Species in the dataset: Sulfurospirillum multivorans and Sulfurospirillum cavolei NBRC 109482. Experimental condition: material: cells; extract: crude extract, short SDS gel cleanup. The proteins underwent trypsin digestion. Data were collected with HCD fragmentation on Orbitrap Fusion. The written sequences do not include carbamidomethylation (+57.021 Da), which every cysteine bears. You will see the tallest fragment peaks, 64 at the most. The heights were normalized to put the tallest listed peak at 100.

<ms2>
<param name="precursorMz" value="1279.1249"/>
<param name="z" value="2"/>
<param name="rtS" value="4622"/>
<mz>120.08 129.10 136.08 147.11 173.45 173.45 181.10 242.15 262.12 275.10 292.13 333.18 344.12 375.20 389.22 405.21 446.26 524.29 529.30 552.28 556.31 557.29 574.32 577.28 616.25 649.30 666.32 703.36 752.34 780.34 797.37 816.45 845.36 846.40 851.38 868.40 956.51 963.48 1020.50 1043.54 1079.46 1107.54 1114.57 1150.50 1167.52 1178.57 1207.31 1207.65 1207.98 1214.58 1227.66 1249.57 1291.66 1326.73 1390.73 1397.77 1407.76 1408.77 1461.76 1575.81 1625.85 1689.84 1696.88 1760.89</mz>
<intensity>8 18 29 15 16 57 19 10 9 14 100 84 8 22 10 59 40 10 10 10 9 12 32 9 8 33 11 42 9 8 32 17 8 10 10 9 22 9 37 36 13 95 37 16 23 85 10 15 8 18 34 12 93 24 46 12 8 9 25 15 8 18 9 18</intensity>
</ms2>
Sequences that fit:
- YQLFNMANNAVLASGM[+15.9949]IEQIGEK	99%
Chemical formula: C111H177N29O36S2 | Calculated monoisotopic mass: 2556.2352 Da | Precursor mass error: +0.0 ppm | Share of listed intensity explained: 86% | Bonds covered: 20 of 22 | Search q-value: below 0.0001 | Protein: Acetate kinase (ackA, A0AA86ALM5) | Residues: 15-37 | Order not fixed by the main ion series: Y1-Q2, G21-E22
Ion assignments:
| m/z | ion |
|---|---|
| 120.08 | Imm-F |
| 129.10 | y1-18 |
| 136.08 | Imm-Y |
| 147.11 | y1 |
| 242.15 | int QL |
| 262.12 | int FN |
| 275.10 | b2-17 |
| 292.13 | b2 |
| 333.18 | y3 |
| 375.20 | int LFN |
| 389.22 | int QLF |
| 405.21 | b3 |
| 446.26 | y4 |
| 524.29 | a4 |
| 552.28 | b4 |
| 556.31 | y5-18 |
| 557.29 | y5-17 |
| 574.32 | y5 |
| 649.30 | b5-17 |
| 666.32 | b5 |
| 703.36 | y6 |
| 780.34 | b6-17 |
| 797.37 | b6 |
| 816.45 | y7 |
| 851.38 | b7-17 |
| 868.40 | b7 |
| 956.51 | y9-64 |
| 963.48 | y8 |
| 1020.50 | y9 |
| 1043.54 | y10-64 |
| 1079.46 | b9-17 |
| 1107.54 | y10 |
| 1114.57 | y11-64 |
| 1150.50 | b10-17 |
| 1167.52 | b10 |
| 1178.57 | y11 |
| 1227.66 | y12-64 |
| 1249.57 | b11-17 |
| 1291.66 | y12 |
| 1326.73 | y13-64 |
| 1390.73 | y13 |
| 1397.77 | y14-64 |
| 1461.76 | y14 |
| 1575.81 | y15 |
| 1625.85 | y16-64 |
| 1689.84 | y16 |
| 1696.88 | y17-64 |
| 1760.89 | y17 |